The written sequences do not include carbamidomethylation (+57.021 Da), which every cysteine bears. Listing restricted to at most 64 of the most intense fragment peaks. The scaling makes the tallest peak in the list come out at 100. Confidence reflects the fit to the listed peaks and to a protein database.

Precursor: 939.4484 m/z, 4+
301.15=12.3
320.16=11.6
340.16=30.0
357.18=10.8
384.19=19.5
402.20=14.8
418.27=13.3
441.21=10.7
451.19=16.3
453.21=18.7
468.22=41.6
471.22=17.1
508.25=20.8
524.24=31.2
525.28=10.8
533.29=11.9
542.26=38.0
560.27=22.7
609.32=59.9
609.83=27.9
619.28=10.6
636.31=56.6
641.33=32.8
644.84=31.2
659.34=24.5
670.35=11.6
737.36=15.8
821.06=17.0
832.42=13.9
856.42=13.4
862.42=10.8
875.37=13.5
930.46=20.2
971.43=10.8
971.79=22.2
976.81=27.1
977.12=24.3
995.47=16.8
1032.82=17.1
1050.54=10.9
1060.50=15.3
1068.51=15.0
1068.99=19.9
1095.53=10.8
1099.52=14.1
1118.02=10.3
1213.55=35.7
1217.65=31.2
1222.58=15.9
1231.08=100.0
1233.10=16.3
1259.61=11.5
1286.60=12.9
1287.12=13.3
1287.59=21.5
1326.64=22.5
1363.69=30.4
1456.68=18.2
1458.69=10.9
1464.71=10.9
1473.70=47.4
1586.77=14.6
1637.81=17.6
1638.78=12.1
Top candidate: SAAATSAVPAPNQQPEVFCNQIFINNEWHDAISK, probability 0.99
Elemental formula: C165H248N46O53S | Monoisotopic mass: 3753.7846 Da | Error: -5.3 ppm | Backbone bonds with an ion: 17 of 33 | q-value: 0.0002 | Source protein: aldehyde dehydrogenase (NAD(+)) (Aldh2, A0A3L7HPN8) | Position in protein: 20-53 | Organism: Cricetulus griseus | Observed mass: 3753.764 Da | Cleavage: one end was not made by the enzyme | Order not fixed by the main ion series: S1-A4, S6-A7, P9-A10, P11-Q14, P15-E16, F18-Q21, N26-E27, A31-K34
Ion assignments: {"1231.08": "y20++", "636.31": "PAPNQQ internal", "1473.70": "y12", "468.22": "PNQQ internal", "542.26": "b7-H2O", "1213.55": "y10", "641.33": "b8-H2O", "340.16": "PNQ internal", "976.81": "y24+++", "659.34": "b8", "560.27": "b7", "1326.64": "y11", "508.25": "PAPNQ internal", "384.19": "b5-H2O", "1456.68": "y12-NH3", "1032.82": "y26+++", "471.22": "b6-H2O", "821.06": "y20+++", "1222.58": "y20-NH3++", "737.36": "y12++", "1068.51": "y17++", "402.20": "b5", "1586.77": "y13", "1099.52": "y9", "856.42": "y7", "418.27": "y4", "1286.60": "y21-NH3++", "301.15": "b4", "533.29": "y5", "670.35": "y6", "1464.71": "y24++", "1118.02": "y18++"}

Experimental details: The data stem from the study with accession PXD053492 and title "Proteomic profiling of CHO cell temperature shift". Species sampled: Cricetulus griseus. Recorded for this sample: strain: CHO-K1 (monoclonal antibody producing); material: cells; medium: SFM-II; treatment: temperature shift to 31 °C. The peptides come from proteins digested with trypsin. Instrument: Orbitrap Eclipse; fragmentation: HCD.